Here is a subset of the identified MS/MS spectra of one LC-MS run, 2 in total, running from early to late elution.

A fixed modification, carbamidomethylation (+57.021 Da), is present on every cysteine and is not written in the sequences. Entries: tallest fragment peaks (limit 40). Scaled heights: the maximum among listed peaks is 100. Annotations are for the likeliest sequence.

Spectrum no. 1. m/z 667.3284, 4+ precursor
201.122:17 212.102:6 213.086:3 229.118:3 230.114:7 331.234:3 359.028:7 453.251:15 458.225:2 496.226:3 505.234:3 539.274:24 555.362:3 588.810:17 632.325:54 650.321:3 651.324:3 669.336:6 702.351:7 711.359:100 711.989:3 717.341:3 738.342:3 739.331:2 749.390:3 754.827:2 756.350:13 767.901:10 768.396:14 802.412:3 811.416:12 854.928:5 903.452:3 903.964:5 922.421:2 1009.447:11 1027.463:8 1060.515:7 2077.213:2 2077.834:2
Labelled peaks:
201.122	LS internal
212.102	TQ-18 internal
230.114	TQ internal
453.251	y7^2
539.274	y9^2
588.810	y10^2
632.325	y11^2
650.321	y5
702.351	y13-18^2
711.359	y13^2
749.390	y6
767.901	y14^2
768.396	y14^2 M+1
1060.515	y9-17
Peptide candidates:
1. (+43.01)-DIQMTQSPSTLSASVGDRVTITCR	90%

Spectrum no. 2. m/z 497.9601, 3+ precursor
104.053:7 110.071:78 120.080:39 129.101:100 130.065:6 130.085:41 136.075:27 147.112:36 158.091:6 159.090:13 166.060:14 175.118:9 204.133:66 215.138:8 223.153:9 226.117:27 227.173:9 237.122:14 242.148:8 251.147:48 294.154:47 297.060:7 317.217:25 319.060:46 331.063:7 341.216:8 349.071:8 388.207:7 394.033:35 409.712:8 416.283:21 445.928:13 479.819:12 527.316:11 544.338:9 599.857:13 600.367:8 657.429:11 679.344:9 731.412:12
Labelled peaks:
110.071	imm H
129.101	a1
130.085	y1-17
147.112	y1
204.133	y2
223.153	HL-28 internal
242.148	LQ internal
251.147	HL internal
294.154	b2
317.217	y3
341.216	LQV internal
409.712	b7-17^2
416.283	y4
445.928	y12^3
527.316	y5-17
544.338	y5
599.857	y11^2
657.429	y6
Peptide candidates:
1. (+43.01)-LHLEGNKLQVLGK	99%

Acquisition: Biological source: Homo sapiens. Conditions of this sample: material: urine; method: MStern blot, Q Exactive, 75 min gradient, DDA. Peptides were generated by digestion with trypsin. MS2 fragmentation method: HCD.